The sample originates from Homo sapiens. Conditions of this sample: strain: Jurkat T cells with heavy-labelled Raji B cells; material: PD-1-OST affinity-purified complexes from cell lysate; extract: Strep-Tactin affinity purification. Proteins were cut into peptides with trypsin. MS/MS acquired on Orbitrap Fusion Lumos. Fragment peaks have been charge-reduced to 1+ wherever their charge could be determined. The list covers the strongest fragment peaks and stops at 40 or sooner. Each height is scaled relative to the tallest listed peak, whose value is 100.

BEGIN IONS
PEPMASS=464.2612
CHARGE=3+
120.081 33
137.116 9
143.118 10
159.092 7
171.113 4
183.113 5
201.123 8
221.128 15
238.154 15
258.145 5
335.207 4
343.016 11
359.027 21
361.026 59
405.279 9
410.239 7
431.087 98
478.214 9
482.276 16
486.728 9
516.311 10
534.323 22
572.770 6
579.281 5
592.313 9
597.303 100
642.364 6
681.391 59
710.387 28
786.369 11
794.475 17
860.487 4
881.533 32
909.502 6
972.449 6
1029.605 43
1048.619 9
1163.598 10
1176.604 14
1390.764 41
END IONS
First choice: R[Label:13C(6)15N(4)]APFDLFENK[Label:13C(6)15N(2)]K[Label:13C(6)15N(2)] (near certain, 99%)
Precursor error: +0.2 ppm | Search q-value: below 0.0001
Assigned peaks:
120.081: immonium F
137.116: y1-H2O
221.128: b2-NH3
238.154: b2
335.207: b3
405.279: y3
482.276: b4
516.311: y4-H2O
534.323: y4
597.303: b5
681.391: y5
710.387: b6
794.475: y6
909.502: y7
1390.764: prec